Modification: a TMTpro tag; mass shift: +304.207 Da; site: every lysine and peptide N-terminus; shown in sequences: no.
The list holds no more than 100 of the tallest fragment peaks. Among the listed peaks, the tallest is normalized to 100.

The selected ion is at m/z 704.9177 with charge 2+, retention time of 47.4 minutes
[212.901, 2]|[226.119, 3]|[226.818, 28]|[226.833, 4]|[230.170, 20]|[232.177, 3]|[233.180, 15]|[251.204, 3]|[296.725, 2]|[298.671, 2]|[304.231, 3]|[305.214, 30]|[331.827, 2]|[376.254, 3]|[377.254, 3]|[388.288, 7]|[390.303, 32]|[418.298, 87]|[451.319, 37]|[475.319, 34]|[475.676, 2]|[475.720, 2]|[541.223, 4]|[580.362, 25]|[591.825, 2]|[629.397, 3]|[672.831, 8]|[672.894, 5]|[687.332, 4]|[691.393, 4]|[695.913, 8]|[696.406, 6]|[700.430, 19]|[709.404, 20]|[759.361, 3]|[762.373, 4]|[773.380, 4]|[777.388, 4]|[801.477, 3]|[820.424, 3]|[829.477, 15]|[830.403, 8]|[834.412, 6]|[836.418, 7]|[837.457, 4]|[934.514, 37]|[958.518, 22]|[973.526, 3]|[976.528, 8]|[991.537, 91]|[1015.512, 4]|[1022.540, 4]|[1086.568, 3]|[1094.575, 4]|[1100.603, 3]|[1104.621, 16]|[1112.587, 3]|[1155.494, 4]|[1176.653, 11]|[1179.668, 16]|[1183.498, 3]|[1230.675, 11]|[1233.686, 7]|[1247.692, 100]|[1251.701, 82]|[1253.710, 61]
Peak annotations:
y1 451.319
y2 580.362
y3 709.404
y4 837.457
y5 934.514
y6 991.537
b1 418.298
b2 475.319
b4 700.430
b5 829.477
b6 958.518
y3-H2O 691.393
y6-H2O 973.526
a1 390.303
a5 801.477
parent-H2O^2+ 695.913
parent-NH3^2+ 696.406
internal PQ 226.119
cleaved tag 305.214
Leading candidate: LGPQEEK
Confidence in the match: near certain
Alternatives: none found
Mods: only the fixed ones
Formula: C50[13C]14H107N11[15N]4O19
Precursor error: -0.7 ppm
Share of listed intensity explained: 49%
Protein: Methyltransferase-related protein (Bd1311, Q6MNE7)
Location: 41-47
Species: Bdellovibrio bacteriovorus

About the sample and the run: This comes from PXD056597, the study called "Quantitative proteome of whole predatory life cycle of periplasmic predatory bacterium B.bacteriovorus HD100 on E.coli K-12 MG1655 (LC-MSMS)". Organism(s): Bdellovibrio bacteriovorus HD100. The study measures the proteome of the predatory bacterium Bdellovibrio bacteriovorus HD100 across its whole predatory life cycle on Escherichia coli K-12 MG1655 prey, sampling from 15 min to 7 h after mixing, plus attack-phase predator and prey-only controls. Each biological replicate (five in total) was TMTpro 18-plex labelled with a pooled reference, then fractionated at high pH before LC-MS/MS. Conditions of this sample: strain: HD100 and K-12 MG1655; material: cell pellet; genotype: wild type; medium: Ca/HEPES buffer. Proteolysis: trypsin. MS/MS acquired on Orbitrap Fusion Lumos.